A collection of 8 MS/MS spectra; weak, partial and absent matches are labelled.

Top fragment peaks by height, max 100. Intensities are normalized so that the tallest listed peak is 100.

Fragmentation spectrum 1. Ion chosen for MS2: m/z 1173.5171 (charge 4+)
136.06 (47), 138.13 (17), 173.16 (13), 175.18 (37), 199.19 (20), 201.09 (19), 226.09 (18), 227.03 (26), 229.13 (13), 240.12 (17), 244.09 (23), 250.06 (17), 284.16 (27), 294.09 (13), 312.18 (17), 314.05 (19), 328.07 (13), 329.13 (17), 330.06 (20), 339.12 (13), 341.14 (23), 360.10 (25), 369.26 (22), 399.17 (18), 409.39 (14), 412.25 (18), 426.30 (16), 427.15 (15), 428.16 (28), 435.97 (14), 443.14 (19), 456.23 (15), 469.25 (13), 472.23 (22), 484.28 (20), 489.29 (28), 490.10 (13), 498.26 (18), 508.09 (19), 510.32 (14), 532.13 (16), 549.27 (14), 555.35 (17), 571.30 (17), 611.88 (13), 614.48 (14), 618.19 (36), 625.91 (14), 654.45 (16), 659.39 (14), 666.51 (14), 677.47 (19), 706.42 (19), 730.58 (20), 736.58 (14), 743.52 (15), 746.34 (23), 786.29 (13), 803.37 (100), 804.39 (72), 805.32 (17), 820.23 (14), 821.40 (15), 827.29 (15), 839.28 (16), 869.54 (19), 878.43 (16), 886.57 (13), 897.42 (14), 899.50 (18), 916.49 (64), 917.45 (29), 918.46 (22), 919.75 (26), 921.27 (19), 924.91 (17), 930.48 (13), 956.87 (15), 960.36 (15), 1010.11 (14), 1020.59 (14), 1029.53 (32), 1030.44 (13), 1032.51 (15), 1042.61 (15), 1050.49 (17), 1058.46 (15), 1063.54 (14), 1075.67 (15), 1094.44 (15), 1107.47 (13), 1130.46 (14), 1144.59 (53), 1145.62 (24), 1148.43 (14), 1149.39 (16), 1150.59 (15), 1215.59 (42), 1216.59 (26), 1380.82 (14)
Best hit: unassigned
Observed mass: 4690.039 Da

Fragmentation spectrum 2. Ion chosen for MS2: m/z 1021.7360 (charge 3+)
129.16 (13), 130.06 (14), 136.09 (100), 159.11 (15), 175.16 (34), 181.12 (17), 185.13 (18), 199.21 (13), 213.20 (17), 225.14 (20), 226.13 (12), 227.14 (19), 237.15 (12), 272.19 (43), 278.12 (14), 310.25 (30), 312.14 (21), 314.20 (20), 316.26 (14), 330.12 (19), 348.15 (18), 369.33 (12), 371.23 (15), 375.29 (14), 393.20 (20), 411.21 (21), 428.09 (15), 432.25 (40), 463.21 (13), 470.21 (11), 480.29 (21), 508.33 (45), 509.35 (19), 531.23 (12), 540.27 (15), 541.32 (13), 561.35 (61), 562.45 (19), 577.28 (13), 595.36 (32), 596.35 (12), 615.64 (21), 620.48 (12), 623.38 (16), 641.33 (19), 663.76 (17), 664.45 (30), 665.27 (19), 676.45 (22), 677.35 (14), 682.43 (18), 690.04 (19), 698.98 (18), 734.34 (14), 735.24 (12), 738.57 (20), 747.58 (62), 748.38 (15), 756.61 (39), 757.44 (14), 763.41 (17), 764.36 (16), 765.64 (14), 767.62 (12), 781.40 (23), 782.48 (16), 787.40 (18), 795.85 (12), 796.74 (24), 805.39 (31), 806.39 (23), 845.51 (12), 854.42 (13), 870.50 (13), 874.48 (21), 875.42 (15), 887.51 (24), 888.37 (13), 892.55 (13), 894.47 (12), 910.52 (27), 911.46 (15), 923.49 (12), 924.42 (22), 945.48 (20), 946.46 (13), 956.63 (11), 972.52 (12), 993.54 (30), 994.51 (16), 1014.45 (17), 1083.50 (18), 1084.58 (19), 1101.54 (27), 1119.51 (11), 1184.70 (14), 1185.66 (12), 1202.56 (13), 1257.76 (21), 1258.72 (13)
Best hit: no reliable match
Observed mass: 3062.186 Da

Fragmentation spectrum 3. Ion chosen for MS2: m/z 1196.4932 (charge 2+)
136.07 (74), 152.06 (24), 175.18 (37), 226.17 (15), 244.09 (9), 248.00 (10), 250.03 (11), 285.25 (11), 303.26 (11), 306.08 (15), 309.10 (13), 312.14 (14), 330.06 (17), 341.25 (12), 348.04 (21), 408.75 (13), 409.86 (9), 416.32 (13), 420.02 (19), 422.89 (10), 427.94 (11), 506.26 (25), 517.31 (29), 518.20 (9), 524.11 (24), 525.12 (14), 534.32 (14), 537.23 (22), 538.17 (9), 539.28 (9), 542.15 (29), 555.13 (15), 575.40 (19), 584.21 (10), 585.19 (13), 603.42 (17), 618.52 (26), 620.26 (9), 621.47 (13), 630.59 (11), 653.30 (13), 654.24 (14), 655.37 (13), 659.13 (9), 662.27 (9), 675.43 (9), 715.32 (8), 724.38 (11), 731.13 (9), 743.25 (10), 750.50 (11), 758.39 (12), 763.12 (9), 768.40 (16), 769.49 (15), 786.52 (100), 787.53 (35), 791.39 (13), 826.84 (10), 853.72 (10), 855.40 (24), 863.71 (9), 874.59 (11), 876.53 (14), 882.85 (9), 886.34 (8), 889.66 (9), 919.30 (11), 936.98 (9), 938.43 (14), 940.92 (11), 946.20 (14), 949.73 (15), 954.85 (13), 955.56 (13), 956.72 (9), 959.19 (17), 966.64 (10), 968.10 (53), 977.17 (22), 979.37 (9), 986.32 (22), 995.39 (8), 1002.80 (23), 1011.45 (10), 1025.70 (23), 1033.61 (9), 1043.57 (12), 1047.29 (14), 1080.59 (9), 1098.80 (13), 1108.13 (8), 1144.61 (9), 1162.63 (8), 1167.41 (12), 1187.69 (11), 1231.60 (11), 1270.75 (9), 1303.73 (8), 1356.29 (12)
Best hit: SSS[+79.9663]PGAGGGHSTSTSTS[+79.9663]PATTLQR
Conf.: long shot
Alternatives: S[+79.9663]SSPGAGGGHSTSTSTS[+79.9663]PATTLQR (long shot); SSSPGAGGGHS[+79.9663]TSTSTS[+79.9663]PATTLQR (long shot); SSSPGAGGGHST[+79.9663]STSTS[+79.9663]PATTLQR (long shot)
The fragments leave the site open.
Observed mass: 2390.972 Da
Peak labels for the leading candidate:
175.18 → y1 or b2
244.09 → b3-H3PO4
285.25 → y2-H2O
303.26 → y2
341.25 → b4-H3PO4
416.32 → y3
517.31 → y4
518.20 → y4+i
618.52 → y5
653.30 → a8
786.52 → y7
787.53 → y7+i
1043.57 → y10-H3PO4
1144.61 → y11-H3PO4
1187.69 → parent-H2O^2
1231.60 → y12-H3PO4

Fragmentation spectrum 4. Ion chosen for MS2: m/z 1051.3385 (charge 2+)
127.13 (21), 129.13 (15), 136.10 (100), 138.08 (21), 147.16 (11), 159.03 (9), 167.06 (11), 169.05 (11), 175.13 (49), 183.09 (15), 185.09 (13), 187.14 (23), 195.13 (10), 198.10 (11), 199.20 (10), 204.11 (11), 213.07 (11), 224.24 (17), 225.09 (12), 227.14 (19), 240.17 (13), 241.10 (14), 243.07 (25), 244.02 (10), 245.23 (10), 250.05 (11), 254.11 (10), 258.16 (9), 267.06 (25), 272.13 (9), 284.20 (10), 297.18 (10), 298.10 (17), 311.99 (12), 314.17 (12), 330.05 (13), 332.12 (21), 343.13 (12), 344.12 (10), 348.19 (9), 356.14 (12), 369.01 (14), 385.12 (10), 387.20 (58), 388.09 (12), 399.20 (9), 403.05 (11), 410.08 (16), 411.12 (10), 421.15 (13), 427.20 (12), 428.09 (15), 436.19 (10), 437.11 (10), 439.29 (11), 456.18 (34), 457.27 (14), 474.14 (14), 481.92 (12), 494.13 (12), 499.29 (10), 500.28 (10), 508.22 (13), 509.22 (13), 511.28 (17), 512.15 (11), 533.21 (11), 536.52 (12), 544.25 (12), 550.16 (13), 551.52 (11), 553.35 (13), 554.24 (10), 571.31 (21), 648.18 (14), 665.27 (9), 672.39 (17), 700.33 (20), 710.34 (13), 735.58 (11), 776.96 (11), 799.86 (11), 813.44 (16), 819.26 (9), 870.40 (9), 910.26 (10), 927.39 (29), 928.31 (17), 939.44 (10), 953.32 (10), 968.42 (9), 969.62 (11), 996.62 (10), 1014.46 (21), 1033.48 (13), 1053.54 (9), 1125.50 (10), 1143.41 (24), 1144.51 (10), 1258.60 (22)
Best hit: GPS[+79.9663]S[+79.9663]QEDESGGLEDS[+79.9663]PDR
Conf.: very likely
PTMs: phosphorylation on S3, phosphorylation on S4 and phosphorylation on S15 | Molecular formula: C72H115N22O45P3 | Monoisotopic mass: 2100.6600 Da | Observed mass: 2100.662 Da | Residues whose order the peaks leave open: G1-G10, G11-S15, P16-D17
Peak labels:
127.13 → a2
175.13 → y1
224.24 → b3-H3PO4
387.20 → y3
388.09 → y3+i
456.18 → y4-H3PO4
457.27 → y4-H3PO4+i
571.31 → y5-H3PO4
648.18 → b6-H3PO4
700.33 → y6-H3PO4
813.44 → y7-H3PO4
870.40 → y8-H3PO4
927.39 → y9-H3PO4
928.31 → y9-H3PO4+i
968.42 → y8
1014.46 → y10-H3PO4
1143.41 → y11-H3PO4
1144.51 → y11-H3PO4+i
1258.60 → y12-H3PO4

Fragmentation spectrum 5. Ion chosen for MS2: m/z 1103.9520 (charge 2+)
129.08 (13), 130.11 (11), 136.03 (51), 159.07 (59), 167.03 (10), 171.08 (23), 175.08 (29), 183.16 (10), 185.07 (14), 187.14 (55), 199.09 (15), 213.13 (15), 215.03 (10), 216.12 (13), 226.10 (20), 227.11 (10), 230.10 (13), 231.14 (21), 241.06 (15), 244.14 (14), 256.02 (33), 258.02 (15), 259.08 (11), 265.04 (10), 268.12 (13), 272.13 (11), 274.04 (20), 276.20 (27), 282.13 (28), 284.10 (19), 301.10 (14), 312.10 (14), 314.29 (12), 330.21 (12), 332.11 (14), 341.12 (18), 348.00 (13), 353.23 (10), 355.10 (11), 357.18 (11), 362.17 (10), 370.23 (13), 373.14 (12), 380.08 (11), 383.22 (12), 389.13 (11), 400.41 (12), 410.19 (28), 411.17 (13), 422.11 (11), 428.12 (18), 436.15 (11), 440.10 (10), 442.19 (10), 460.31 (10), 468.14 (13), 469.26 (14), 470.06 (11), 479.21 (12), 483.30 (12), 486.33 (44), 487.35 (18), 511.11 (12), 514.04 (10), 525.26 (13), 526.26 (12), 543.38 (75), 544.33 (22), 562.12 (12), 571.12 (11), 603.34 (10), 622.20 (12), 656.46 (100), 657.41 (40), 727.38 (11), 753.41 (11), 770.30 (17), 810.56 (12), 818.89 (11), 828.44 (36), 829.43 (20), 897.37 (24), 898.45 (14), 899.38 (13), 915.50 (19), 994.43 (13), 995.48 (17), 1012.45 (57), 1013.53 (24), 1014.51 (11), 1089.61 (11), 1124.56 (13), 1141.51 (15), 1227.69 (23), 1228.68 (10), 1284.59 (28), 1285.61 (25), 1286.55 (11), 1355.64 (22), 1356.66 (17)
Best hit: SVST[+79.9663]PSDAGSQDS[+79.9663]GDLGPLTR
Conf.: toss-up
Alternatives: SVSTPS[+79.9663]DAGSQDS[+79.9663]GDLGPLTR (long shot); SVST[+79.9663]PSDAGS[+79.9663]QDSGDLGPLTR (long shot); SVS[+79.9663]TPSDAGSQDS[+79.9663]GDLGPLTR (long shot)
The fragments leave the site open.
Observed mass: 2205.889 Da
Peak labels for the leading candidate:
159.07 → a2
175.08 → y1
187.14 → b2
256.02 → b3-H2O
274.04 → b3
276.20 → y2
357.18 → b4-H3PO4
389.13 → y3
469.26 → y4-NH3
486.33 → y4
487.35 → y4+i
543.38 → y5
544.33 → y5+i
656.46 → y6
657.41 → y6+i
727.38 → b8-H3PO4
753.41 → y7-H2O
828.44 → y8
829.43 → y8+i
995.48 → y9
1012.45 → y10-H3PO4
1013.53 → y10-H3PO4+i
1227.69 → y12-H3PO4
1228.68 → y12-H3PO4+i
1284.59 → y13-H3PO4
1285.61 → y13-H3PO4+i
1355.64 → y14-H3PO4
1356.66 → y14-H3PO4+i

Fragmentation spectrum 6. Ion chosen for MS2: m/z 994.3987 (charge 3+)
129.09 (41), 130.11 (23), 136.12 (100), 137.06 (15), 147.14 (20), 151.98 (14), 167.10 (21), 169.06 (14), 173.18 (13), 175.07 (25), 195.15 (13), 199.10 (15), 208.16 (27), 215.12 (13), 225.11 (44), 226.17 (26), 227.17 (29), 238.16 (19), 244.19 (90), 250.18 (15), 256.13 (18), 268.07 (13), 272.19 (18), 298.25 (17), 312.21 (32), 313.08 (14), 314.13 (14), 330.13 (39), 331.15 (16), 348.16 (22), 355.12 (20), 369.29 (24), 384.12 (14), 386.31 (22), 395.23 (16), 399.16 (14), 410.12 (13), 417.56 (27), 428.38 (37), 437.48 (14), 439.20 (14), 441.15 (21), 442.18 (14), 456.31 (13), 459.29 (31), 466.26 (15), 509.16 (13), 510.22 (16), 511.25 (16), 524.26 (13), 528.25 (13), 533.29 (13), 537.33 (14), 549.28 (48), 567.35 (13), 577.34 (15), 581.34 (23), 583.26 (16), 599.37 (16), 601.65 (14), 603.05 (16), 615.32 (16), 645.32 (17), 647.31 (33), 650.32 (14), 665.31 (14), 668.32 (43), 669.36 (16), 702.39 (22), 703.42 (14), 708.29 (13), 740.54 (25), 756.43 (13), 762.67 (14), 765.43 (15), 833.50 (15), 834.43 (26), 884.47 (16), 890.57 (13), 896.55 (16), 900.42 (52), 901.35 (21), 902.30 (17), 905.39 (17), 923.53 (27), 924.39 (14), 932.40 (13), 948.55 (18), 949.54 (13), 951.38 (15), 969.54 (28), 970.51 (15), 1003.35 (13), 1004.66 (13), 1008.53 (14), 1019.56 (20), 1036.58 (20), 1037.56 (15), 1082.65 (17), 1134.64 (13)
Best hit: unidentified
Observed mass: 2980.174 Da

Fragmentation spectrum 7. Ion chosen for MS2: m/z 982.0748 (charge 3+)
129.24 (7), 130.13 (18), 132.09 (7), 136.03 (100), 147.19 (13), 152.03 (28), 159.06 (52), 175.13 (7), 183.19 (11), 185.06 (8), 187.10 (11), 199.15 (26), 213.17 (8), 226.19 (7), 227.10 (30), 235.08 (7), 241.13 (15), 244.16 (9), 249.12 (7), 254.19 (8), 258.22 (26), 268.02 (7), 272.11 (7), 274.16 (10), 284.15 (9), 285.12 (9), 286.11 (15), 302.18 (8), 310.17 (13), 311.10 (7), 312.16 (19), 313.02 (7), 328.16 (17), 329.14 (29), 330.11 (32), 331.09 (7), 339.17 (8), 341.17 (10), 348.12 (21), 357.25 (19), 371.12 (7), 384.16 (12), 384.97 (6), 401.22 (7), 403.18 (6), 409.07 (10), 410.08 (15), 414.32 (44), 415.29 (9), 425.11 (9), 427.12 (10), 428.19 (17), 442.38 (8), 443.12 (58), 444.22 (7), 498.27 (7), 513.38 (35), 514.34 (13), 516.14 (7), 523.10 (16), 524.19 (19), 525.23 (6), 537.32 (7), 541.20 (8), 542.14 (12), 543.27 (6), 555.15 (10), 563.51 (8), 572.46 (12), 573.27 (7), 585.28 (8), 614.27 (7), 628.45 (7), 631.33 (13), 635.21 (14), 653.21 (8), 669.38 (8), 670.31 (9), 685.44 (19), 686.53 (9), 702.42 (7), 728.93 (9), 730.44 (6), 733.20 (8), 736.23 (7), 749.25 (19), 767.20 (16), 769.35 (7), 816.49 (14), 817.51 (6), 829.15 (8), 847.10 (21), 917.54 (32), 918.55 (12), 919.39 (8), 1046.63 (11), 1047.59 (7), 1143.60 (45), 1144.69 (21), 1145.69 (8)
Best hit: no reliable match
Observed mass: 2943.203 Da

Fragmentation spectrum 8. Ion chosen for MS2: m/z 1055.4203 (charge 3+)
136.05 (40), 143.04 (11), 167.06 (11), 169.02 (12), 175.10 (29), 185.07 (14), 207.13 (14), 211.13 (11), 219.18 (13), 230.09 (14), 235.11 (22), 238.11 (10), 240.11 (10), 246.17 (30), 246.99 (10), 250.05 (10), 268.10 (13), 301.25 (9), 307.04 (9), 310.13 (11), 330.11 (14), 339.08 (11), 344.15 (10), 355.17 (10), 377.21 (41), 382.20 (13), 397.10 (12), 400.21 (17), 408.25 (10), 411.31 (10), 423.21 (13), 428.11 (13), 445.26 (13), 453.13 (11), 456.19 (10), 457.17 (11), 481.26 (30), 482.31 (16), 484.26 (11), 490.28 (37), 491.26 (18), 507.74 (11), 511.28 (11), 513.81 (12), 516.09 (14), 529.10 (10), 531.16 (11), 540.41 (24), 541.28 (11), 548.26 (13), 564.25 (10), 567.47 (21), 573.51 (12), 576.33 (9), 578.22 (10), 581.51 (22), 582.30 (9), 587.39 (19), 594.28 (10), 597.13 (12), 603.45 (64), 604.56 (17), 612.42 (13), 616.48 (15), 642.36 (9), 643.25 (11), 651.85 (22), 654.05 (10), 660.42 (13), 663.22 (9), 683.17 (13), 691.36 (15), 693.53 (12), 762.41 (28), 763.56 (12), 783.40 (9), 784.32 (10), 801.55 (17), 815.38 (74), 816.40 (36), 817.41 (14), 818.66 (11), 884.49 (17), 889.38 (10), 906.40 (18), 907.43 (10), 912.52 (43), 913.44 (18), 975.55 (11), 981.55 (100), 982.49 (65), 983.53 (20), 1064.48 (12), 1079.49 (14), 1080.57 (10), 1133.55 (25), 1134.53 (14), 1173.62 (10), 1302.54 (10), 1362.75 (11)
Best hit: DMPHPLAGSSSEEAVGGDS[+79.9663]T[+79.9663]PS[+79.9663]PDLLMAR
Conf.: toss-up
Alternatives: DMPHPLAGSSS[+79.9663]EEAVGGDST[+79.9663]PS[+79.9663]PDLLMAR (long shot); DMPHPLAGSS[+79.9663]SEEAVGGDST[+79.9663]PS[+79.9663]PDLLMAR (long shot); DMPHPLAGSSS[+79.9663]EEAVGGDS[+79.9663]TPS[+79.9663]PDLLMAR (long shot)
The fragments leave the site open.
Observed mass: 3163.239 Da
Peak labels for the leading candidate:
175.10 → y1
246.17 → y2
344.15 → b3
377.21 → y3
408.25 → y7^2
481.26 → b4
490.28 → y4
578.22 → b5
603.45 → y5
604.56 → y5+i
691.36 → b6
762.41 → b7
763.56 → b7+i
783.40 → b16^2
815.38 → y7
816.40 → y7+i
884.49 → y8-H3PO4
906.40 → b9
907.43 → b9+i
981.55 → y9-H3PO4
982.49 → y8
983.53 → y8+i
1079.49 → y9
1173.62 → y21^2

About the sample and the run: Sample: Mus musculus. These spectra were measured on Orbitrap Fusion Lumos. Fragment masses are of low resolution, good to about 0.5 m/z.